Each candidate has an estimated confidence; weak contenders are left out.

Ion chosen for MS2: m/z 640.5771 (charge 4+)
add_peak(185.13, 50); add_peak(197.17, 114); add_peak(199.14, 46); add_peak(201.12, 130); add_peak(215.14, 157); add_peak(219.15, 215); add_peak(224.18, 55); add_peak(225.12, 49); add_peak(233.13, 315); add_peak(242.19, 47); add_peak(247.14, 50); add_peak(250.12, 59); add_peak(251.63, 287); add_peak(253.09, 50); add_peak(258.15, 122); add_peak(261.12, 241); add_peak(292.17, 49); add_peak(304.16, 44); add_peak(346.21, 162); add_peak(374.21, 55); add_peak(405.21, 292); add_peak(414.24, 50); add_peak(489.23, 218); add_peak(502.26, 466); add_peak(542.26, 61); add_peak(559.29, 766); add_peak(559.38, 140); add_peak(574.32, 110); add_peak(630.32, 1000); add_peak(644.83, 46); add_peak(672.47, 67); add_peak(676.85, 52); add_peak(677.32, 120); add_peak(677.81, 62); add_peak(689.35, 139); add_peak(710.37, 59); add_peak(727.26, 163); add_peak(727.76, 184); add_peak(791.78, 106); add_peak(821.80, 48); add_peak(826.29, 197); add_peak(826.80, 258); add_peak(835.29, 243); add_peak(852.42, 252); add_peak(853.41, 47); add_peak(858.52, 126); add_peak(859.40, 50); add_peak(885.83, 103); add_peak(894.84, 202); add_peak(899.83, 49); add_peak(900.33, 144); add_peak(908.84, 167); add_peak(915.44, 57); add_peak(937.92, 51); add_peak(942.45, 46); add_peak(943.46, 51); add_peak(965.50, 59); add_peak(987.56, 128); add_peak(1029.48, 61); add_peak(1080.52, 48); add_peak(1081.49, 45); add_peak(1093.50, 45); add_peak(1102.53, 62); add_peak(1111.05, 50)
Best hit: KLPYLDIHSFQHDIYDEVAQK, probability 0.90
Theoretical neutral mass: 2558.2805 Da
Error: -0.5 ppm
Intensity explained: 13%
Backbone bonds with an ion: 9 of 20
Source protein: Aminotransferase class III-fold pyridoxal phosphate-dependent enzyme (IGS65_005980, A0AAX1K179)
Protein's organism: Streptococcus mutans
Neutral mass: 2558.279 Da
Stretches of unproven order: K1-L2, Y4-D6, I7-H12, E17-V18, A19-K21
Peak assignments: 852.42 y7, 346.21 y3, 689.35 y6, 258.15 y2-NH3, 574.32 y5, 1102.53 y18-NH3++, 965.50 y8, 915.44 y15++, 224.18 b2-H2O, 1111.05 y18++, 1080.52 y9, 242.19 b2

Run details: organism=Streptococcus mutans serotype C. Enzyme: trypsin. Data were collected on Q Exactive HF.